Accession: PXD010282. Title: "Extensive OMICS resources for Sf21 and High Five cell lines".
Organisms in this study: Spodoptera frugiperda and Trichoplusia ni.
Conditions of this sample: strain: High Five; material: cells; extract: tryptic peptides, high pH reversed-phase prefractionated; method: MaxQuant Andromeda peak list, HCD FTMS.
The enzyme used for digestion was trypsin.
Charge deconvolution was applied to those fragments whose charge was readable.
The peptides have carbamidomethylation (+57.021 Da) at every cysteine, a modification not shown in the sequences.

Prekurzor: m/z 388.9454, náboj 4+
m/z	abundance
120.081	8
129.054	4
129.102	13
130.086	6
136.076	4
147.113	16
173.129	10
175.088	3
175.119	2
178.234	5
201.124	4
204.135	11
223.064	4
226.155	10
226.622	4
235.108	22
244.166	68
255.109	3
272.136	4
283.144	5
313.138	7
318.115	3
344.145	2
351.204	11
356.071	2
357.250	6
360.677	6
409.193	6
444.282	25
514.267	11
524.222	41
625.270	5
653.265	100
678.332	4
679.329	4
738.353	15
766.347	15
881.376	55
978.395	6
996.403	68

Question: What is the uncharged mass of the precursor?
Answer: 1551.752 Da, where the mass equals 4 times (m/z − 1.00728).

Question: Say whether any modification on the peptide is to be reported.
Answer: None to report.

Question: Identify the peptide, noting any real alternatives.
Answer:
#1 DRHDEIDDISLPK, probability 99%

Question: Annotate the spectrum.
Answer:
- 147.113: y1 +K
- 244.166: y2 +P
- 357.250: y3 +L
- 444.282: y4 +S
- 272.136: b2 +DR
- 409.193: b3 +H
- 524.222: b4 +D
- 653.265: b5 +E
- 766.347: b6 +I
- 881.376: b7 +D
- 996.403: b8 +D
- 129.102: y1-H2O
- 130.086: y1-NH3
- 226.155: y2-H2O
- 255.109: b2-NH3
- 978.395: b8-H2O
- 625.270: a5
- 738.353: a6
- 173.129: internal IS-CO
- 201.124: internal IS
- 344.145: internal IDD

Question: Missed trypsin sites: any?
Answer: 1, C-terminal to R2.